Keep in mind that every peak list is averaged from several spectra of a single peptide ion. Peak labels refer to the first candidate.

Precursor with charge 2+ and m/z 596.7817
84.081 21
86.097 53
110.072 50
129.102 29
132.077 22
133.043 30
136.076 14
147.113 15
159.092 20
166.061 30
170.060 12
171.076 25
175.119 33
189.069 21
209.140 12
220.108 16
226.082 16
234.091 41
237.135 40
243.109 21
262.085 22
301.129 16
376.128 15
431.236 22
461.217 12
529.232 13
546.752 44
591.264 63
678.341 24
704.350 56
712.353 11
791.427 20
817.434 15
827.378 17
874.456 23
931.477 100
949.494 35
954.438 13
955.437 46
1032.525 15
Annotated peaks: 175.12 (y1); 431.24 (y4); 591.26 (y5); 704.35 (y6); 817.43 (y7); 874.46 (y8); 931.48 (y9); 1032.53 (y10); 262.09 (b2); 376.13 (b4); 133.04 (a1); 234.09 (a2); 86.10 (immonium L/I)
Peptide candidates: {"C(cam)TGGLIC(cam)GAQR": 0.99}
Chemical formula: C46H81N17O16S2 | Calculated mass: 1191.5489 Da | Protein: DNA ligase (ligA, P15042) | Organism: Escherichia coli

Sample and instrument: The sample was taken from Escherichia coli. Fragmentation was done with HCD.